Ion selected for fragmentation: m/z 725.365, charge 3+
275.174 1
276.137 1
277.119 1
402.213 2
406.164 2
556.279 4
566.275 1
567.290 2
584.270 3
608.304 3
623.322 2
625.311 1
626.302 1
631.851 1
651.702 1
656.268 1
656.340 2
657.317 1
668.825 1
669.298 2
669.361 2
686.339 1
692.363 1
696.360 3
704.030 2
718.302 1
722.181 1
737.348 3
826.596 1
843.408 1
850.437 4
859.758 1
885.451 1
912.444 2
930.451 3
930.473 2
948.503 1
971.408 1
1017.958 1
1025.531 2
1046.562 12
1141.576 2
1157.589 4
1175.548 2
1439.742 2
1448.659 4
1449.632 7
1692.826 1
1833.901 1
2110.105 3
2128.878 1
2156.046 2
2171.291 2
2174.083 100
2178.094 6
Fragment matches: 656.340 [y5]; 402.213 [y6++ +F]; 566.275 [y9++ +VND]; 843.408 [b7]; 930.451 [b8 +S]; 686.339 [b12++]; 567.290 [y4-H2O]; 696.360 [b6-H2O]; 912.444 [b8-H2O]; 1025.531 [b9-H2O]; 704.030 [parent-CH4SO+++]; 2174.083 [parent]
Proposed peptides:
#1 RLEDLSESIVNDFAYM(ox)KK, very likely
Monoisotopic mass: 2173.0725 Da; Cleavages seen: 5 of 17; From protein: Transmembrane emp24 domain-containing protein 10 (TMED10, Q5E971); Protein positions: 153-170

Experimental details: The sample originates from Bos taurus. The sample: material: feces; setting: rewilded free-ranging herd, forest and coastal foraging; extract: microbial cell protein, in-gel tryptic digest. The digestion used trypsin. For these measurements the instrument was timsTOF Pro.